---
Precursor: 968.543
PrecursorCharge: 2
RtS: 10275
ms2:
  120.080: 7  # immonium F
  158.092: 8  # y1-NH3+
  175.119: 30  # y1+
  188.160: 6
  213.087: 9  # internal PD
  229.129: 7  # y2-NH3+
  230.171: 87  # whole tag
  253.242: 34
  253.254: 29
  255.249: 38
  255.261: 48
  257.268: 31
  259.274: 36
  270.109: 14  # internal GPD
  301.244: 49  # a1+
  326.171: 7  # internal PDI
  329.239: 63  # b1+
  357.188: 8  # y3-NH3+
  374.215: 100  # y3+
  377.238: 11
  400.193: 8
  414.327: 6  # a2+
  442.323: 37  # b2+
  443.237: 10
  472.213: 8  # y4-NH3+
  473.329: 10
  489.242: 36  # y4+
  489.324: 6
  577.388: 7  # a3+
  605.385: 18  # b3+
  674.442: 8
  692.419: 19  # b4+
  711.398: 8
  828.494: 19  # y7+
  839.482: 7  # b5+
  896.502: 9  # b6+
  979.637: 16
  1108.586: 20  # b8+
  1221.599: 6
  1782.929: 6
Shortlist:
1. [+229.1629]-VIYSFGPDIILN[+0.9840]QAR - 99%
Mods: a TMT 6/10/11-plex tag on the N-terminus and deamidation on N12 | Monoisotopic mass: 1935.0669 Da | Matched intensity: 65% | Backbone bonds with an ion: 10 of 14 | From protein: Trifunctional enzyme subunit alpha, mitochondrial (MGAL_10B033388, A0A8B6CMG1) | Protein positions: 272-286 | Taxon: Mytilus galloprovincialis | Observed mass: 1935.071 Da | Order not shown by the fragments: P7-D8, Q13-A14

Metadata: The biological source of the sample is Mytilus galloprovincialis. Conditions of this sample: material: oocytes; multiplexed conditions: seawater control, DMSO 1.5 M, ethylene glycol 1.5 M, each cryoprotectant with flash freezing or monitored slow freezing; fraction: 6. Protein cleavage by trypsin. Instrument: LTQ Orbitrap Elite.